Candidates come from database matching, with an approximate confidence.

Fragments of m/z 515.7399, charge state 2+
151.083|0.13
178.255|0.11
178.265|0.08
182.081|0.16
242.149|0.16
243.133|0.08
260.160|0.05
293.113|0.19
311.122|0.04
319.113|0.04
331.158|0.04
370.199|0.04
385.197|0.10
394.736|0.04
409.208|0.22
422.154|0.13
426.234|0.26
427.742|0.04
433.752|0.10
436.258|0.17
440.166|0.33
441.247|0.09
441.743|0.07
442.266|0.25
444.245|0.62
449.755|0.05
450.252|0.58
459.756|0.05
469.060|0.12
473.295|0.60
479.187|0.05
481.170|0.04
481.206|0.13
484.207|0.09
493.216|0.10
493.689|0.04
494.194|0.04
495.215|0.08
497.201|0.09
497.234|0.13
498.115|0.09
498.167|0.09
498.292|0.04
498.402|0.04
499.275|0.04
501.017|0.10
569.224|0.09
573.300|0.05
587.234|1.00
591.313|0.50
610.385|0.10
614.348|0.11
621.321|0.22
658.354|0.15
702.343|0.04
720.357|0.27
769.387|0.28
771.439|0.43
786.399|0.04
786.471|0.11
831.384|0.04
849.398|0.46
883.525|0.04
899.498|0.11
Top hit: TGATIFEEY (99%)
Mods: none | Molecular formula: C47H67N9O17 | Calculated mass: 1029.4655 Da | Precursor error: -0.2 ppm | Intensity explained: 42% | Backbone bonds with an ion: 5 of 8 | From protein: ER degradation-enhancing alpha-mannosidase-like protein 3 (EDEM3, Q9BZQ6) | Residues: 243-251 | Order not shown by the fragments: T1-T4
What each peak is: 182.081 y1, 293.113 y2-H2O, 311.122 y2, 331.158 b4, 422.154 y3-H2O, 426.234 b5-H2O, 440.166 y3, 444.245 b5, 569.224 y4-H2O, 573.300 b6-H2O, 587.234 y4, 591.313 b6, 702.343 b7-H2O, 720.357 b7, 831.384 b8-H2O, 849.398 b8

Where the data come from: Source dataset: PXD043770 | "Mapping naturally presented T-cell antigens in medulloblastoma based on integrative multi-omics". Material from Homo sapiens was analysed. Conditions of this sample: material: brain tumor tissue; clinical group: medulloblastoma; extract: HLA class I immunoprecipitation (W6/32). No protease was used to prepare these peptides. Fragmentation was carried out by CID, with Orbitrap Fusion Lumos as the instrument.